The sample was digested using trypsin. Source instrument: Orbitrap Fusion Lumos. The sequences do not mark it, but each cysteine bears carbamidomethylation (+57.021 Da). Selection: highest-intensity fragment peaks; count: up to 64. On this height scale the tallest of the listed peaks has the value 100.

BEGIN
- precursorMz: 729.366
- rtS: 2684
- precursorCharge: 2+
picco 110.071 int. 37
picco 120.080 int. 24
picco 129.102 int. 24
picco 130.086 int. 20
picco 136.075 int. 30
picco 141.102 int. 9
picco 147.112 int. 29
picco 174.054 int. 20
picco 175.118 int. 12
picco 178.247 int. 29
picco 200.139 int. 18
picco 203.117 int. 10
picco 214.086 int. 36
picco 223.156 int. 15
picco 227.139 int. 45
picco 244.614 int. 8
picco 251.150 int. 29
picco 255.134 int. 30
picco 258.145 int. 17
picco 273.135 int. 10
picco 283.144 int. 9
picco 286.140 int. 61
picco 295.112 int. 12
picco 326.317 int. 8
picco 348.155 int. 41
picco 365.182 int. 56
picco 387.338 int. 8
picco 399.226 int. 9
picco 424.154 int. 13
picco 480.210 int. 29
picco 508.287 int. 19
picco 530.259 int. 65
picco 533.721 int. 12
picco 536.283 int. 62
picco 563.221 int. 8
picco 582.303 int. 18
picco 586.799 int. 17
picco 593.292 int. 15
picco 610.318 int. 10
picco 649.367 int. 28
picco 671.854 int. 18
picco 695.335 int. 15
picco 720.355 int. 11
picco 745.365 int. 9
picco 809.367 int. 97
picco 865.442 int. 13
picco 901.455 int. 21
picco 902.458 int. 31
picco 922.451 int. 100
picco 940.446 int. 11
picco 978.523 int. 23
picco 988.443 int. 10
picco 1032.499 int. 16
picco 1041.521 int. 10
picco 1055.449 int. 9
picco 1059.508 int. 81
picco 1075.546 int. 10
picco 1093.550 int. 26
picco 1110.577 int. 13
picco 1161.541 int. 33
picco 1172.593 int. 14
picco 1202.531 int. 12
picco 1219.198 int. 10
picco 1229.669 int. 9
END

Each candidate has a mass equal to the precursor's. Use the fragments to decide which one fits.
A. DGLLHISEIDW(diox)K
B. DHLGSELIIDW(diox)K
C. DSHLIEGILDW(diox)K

A; DGLLHISEIDW(diox)K. Matched b and y ions: 18 for A, 8 for B and 9 for C.

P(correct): 90%
Assigned peaks:
110.071 immonium H
129.102 y1-H2O
130.086 y1-NH3
147.112 y1
223.156 internal LH-CO
251.150 internal LH
258.145 a3
286.140 b3
348.155 y2-NH3
365.182 y2
399.226 b4
480.210 y3
508.287 a5
530.259 y8++
536.283 b5
586.799 y9++
593.292 y4
649.367 b6
671.854 y11++
720.355 p-H2O++
809.367 y6
865.442 b8
922.451 y7
978.523 b9
1059.508 y8
1075.546 b10-H2O
1093.550 b10
1172.593 y9